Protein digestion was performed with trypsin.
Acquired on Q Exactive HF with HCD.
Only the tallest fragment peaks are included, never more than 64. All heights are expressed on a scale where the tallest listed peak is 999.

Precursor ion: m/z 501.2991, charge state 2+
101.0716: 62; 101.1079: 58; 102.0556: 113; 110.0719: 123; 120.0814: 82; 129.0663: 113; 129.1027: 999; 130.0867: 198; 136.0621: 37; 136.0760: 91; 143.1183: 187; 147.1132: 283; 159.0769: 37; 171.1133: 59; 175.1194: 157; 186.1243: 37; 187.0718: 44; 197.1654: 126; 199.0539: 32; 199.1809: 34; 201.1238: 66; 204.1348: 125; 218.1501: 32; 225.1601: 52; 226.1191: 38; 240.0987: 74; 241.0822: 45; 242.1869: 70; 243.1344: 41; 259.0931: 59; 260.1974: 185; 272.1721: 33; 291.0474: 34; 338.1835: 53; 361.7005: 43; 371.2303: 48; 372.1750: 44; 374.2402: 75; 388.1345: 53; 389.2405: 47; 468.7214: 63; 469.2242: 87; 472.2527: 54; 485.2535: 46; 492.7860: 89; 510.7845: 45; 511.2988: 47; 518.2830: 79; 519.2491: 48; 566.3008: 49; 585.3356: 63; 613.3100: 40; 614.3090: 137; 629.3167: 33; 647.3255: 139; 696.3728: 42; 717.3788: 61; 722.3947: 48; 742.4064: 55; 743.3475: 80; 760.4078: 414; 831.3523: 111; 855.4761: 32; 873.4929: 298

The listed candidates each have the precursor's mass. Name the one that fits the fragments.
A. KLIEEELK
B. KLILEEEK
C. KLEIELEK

Answer: A
How many b and y ions does each candidate match? 10 for A, 6 for B and 8 for C.

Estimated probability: 99%
Fragment annotation:
147.1132,y1
260.1974,y2
389.2405,y3
518.2830,y4
647.3255,y5
760.4078,y6
873.4929,y7
242.1869,b2
742.4064,b6
855.4761,b7
129.1027,y1-H2O
130.0867,y1-NH3
371.2303,y3-H2O
629.3167,y5-H2O
225.1601,b2-NH3
101.1079,a1
492.7860,precursor-NH3++
372.1750,int. IEE
388.1345,int. EEE
102.0556,imm(E)